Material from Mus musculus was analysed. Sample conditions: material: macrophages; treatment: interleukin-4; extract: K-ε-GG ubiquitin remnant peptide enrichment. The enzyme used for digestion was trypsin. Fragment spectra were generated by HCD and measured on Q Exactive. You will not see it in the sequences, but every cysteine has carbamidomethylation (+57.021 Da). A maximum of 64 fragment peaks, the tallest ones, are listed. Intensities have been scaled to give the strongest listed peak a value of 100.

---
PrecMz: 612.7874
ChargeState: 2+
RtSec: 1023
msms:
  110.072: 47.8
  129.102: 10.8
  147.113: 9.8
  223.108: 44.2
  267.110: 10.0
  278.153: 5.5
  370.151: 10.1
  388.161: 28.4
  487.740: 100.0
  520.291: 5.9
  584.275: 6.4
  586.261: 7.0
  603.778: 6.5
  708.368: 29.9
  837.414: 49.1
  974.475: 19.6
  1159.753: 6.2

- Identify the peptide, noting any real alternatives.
  - SYHETSK(+114.04)MK, probability 0.99

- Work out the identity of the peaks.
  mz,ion
147.11,y1
278.15,y2
520.29,y3
708.37,y5
837.41,y6
974.48,y7
487.74,y7^2+
388.16,b3
129.10,y1-18
370.15,b3-18
223.11,a2
603.78,prec-18^2+
267.11,int. HE
110.07,Imm-H

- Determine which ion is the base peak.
  m/z 487.740, ion y7^2+, the last 7 residues (HETSKMK), charge 2+.